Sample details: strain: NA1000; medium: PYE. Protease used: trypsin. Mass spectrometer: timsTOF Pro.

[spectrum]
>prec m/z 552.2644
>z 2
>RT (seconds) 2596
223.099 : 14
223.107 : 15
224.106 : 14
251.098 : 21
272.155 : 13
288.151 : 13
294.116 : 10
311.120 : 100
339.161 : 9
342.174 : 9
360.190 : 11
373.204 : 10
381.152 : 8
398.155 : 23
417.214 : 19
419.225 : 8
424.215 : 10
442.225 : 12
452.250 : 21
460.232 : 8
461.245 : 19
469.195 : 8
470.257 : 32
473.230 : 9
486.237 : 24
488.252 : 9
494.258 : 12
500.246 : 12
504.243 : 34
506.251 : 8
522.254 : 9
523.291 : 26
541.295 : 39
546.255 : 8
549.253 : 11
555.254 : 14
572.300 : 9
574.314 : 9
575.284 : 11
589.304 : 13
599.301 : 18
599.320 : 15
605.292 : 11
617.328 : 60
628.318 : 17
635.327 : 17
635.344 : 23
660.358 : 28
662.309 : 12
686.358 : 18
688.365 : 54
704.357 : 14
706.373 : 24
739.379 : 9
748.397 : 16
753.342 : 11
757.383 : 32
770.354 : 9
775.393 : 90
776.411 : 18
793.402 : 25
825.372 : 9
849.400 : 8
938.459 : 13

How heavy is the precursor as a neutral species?
First m/z − 1.00728, then × 2: 1102.514 Da.

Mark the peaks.
y2 = 311.120; internal-TSLA = 373.204; y3 = 398.155; b4-H2O = 417.214; y4 = 469.195; a5 = 494.258; b5-H2O = 504.243; b5 = 522.254; b6-H2O = 617.328; b6 = 635.344; b7-H2O = 688.365; b7 = 706.373; y7 = 770.354; b8-H2O = 775.393; b8 = 793.402; b9-H2O = 938.459

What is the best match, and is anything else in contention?
#1 FSVTSLASYE (99%)

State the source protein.
TonB-dependent receptor (CCNA_02910, A0A0H3CBS1), residues 313 to 322.

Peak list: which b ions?
b5, b6, b7 and b8.